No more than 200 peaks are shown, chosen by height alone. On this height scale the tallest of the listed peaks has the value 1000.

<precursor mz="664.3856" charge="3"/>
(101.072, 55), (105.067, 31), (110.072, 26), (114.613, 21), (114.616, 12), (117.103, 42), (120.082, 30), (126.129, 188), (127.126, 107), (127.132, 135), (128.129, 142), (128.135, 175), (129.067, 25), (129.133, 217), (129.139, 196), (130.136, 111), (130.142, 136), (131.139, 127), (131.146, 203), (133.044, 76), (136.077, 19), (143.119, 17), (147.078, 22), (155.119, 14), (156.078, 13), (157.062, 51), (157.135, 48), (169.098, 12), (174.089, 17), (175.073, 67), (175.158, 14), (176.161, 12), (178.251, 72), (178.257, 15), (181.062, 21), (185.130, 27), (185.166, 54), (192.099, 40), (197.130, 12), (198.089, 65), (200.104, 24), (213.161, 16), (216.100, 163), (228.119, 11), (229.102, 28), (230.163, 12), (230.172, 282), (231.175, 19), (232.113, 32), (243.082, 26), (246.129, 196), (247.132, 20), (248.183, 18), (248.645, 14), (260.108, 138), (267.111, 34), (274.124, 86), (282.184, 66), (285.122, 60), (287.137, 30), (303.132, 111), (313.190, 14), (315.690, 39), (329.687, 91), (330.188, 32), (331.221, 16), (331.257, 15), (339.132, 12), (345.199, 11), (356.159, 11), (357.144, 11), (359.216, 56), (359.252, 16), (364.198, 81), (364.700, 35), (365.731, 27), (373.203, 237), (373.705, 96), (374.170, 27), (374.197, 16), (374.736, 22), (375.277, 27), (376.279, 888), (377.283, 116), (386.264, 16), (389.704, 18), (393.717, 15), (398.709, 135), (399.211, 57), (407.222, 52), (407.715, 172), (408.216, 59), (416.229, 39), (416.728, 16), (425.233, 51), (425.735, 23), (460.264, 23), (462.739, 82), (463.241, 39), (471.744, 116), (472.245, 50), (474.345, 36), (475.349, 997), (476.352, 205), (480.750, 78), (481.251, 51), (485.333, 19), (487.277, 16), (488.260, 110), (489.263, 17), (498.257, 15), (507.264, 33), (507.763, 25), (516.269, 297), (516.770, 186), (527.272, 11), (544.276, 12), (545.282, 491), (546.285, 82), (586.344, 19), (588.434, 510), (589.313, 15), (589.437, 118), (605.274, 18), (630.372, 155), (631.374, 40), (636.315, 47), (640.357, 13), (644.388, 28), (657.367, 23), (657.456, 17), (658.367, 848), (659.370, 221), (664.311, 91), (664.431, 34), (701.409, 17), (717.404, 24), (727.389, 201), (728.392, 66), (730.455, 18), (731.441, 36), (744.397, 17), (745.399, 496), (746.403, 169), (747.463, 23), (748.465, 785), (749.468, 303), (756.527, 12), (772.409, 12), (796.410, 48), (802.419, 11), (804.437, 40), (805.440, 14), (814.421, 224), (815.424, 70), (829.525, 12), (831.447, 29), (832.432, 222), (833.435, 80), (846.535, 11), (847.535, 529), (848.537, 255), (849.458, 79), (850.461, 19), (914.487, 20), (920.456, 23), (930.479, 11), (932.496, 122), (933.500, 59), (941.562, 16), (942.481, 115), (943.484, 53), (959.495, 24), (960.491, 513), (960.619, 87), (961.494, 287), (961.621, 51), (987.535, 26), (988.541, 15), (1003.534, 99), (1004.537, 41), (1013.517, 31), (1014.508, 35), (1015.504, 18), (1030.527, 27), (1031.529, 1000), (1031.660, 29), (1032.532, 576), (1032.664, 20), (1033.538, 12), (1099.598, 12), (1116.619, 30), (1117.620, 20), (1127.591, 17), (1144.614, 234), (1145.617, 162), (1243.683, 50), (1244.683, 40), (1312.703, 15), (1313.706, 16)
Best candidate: [TMT6plex]-EEGISSQAIVC[Carbamidomethyl]LVK[TMT6plex] (prob. 0.99)
Modified residues: a TMT 6/10/11-plex tag on the N-terminus, carbamidomethylation on C11 and a TMT 6/10/11-plex tag on K14
Formula: C81[13C]8H153N19[15N]2O27S
Mass error: +8.8 ppm
Explained intensity: 80%
Bond coverage: 13 of 13
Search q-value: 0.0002
From protein: 2-C-methyl-D-erythritol 2,4-cyclodiphosphate synthase (ispF, B8G1T9)
Location: 144-157
Neutral mass: 1990.135 Da
Residues the ladder does not order: none
Annotated peaks:
immonium Q 101.072
tag reporter 126.129
tag reporter 127.126
tag reporter 127.132
tag reporter 128.129
tag reporter 128.135
tag reporter 129.133
tag reporter 129.139
tag reporter 130.136
tag reporter 130.142
tag reporter 131.139
tag reporter 131.146
immonium C(cam) 133.044
internal-SS-CO 147.078
internal-SS-H2O 157.062
internal-AI-CO 157.135
internal-SS 175.073
internal-AI 185.130
internal-IV-CO 185.166
internal-SQ-H2O 198.089
internal-QA 200.104
internal-IV 213.161
internal-SQ 216.100
tag ion 230.172
tag ion M+1 231.175
internal-VC[Carbamidomethyl]-CO 232.113
internal-C[Carbamidomethyl]L-CO 246.129
internal-C[Carbamidomethyl]L-CO M+1 247.132
internal-VC[Carbamidomethyl] 260.108
internal-C[Carbamidomethyl]L 274.124
internal-SSQ-H2O 285.122
internal-SQA 287.137
internal-SSQ 303.132
internal-QAI 313.190
a1 331.221
b1 359.216
y1-NH3 359.252
internal-SSQA 374.170
y4++ 374.736
y1 376.279
y1 M+1 377.283
a2 460.264
y2 475.349
y2 M+1 476.352
b2 488.260
b2 M+1 489.263
b3-H2O 527.272
b3 545.282
b3 M+1 546.285
y3 588.434
y3 M+1 589.437
a4 630.372
a4 M+1 631.374
b4-H2O 640.357
b4 658.367
b4 M+1 659.370
a5 717.404
b5-H2O 727.389
b5-H2O M+1 728.392
y4-H2O 730.455
y4-NH3 731.441
b5 745.399
b5 M+1 746.403
y4 748.465
y4 M+1 749.468
a6 804.437
a6 M+1 805.440
b6-H2O 814.421
b6-H2O M+1 815.424
b6 832.432
b6 M+1 833.435
y5 847.535
y5 M+1 848.537
a7 932.496
a7 M+1 933.500
b7-H2O 942.481
b7-H2O M+1 943.484
b7 960.491
y6 960.619
b7 M+1 961.494
y6 M+1 961.621
a8 1003.534
a8 M+1 1004.537
b8-H2O 1013.517
b8-NH3 1014.508
b8-NH3 M+1 1015.504
b8 1031.529
y7 1031.660
b8 M+1 1032.532
y7 M+1 1032.664
b8 M+2 1033.538
a9 1116.619
a9 M+1 1117.620
b9-NH3 1127.591
b9 1144.614
b9 M+1 1145.617
b10 1243.683
b10 M+1 1244.683

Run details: This one is from Desulfitobacterium hafniense DCB-2. Conditions of this sample: strain: DCB-2; material: cells; extract: OFF-Gel peptide fraction; fraction: 02. Digestion protease: trypsin. The mass spectrometer used was Orbitrap Fusion Lumos, with HCD as the fragmentation method.